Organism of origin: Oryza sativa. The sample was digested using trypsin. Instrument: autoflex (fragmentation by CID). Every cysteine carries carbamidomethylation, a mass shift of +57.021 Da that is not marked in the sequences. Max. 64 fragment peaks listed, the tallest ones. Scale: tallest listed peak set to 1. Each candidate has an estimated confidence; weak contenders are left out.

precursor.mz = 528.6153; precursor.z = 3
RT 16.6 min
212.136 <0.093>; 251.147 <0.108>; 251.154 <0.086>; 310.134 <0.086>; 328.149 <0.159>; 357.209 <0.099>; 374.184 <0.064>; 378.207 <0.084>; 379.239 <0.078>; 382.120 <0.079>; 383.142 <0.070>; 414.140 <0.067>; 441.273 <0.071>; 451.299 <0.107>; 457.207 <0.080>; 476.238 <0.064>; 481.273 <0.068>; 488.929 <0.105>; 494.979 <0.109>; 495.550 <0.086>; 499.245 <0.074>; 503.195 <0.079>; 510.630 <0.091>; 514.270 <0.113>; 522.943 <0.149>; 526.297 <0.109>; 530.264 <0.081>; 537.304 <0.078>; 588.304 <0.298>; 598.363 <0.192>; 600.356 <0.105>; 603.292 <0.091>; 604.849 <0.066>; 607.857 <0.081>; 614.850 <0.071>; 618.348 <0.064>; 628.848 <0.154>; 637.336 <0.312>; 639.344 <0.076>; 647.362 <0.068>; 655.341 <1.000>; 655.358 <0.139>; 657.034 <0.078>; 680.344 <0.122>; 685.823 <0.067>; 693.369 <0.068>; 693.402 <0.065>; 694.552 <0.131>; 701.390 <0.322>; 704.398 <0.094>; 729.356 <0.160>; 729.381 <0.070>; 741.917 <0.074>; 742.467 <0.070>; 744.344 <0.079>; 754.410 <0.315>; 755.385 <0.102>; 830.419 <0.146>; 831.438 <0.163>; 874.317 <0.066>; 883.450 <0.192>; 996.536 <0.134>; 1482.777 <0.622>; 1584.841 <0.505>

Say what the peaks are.
mz,ion
526.297,y4
655.341,y5 +E
754.410,y6 +V
883.450,y7 +E
996.536,y8 +L
628.848,y10^2 +FL
693.369,y11^2 +E
1482.777,y12 +P
328.149,b3 +TPE
588.304,b5 +FL
701.390,b6 +L
830.419,b7 +E
637.336,y5-H2O
457.207,b4-H2O
522.943,p-NH3^3
729.381,internal PEFLLE

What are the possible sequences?
TPEFLLEVEELHK [0.99]

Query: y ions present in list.
y4, y5, y6, y7, y8, y10, y11 and y12.

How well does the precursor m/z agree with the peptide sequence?
That is an error of -0.1 ppm, since the calculated m/z is 528.6154.